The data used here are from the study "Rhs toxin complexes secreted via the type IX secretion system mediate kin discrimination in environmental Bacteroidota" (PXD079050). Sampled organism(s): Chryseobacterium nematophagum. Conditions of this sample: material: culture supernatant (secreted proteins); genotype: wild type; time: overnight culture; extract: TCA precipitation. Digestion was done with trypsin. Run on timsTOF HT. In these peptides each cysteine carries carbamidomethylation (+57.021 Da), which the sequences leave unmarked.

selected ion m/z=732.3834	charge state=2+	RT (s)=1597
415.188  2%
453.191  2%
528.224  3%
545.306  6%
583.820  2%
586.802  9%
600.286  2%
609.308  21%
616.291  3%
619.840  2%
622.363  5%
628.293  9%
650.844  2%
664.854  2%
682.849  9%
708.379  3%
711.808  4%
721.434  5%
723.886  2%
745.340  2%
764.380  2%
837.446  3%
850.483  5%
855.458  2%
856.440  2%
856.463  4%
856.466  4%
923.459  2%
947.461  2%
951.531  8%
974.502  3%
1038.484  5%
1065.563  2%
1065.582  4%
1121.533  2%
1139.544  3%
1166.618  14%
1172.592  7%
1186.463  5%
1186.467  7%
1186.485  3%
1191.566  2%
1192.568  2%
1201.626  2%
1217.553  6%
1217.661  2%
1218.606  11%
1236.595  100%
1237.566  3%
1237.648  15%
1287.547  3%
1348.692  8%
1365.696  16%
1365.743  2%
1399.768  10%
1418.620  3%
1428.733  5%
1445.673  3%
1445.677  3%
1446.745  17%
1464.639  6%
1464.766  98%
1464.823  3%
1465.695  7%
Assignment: VKPTDTNVPAFM[Oxidation]K - near certain
Monoisotopic mass: 1462.7490 Da; Mass error: +2.2 ppm; Bonds covered: 6 of 12; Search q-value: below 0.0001; Observed mass: 1462.752 Da
Fragment annotation: y5-CH4SO at 545.306 | y5 at 609.308 | int(PTDTNV) at 628.293 | y12++ at 682.849 | y6 at 708.379 | b8-H2O at 837.446 | b8 at 855.458 | y8 at 923.459 | y9-CH4SO at 974.502 | y10-H2O at 1121.533 | y10 at 1139.544 | y11-CH4SO at 1172.592 | y11 at 1236.595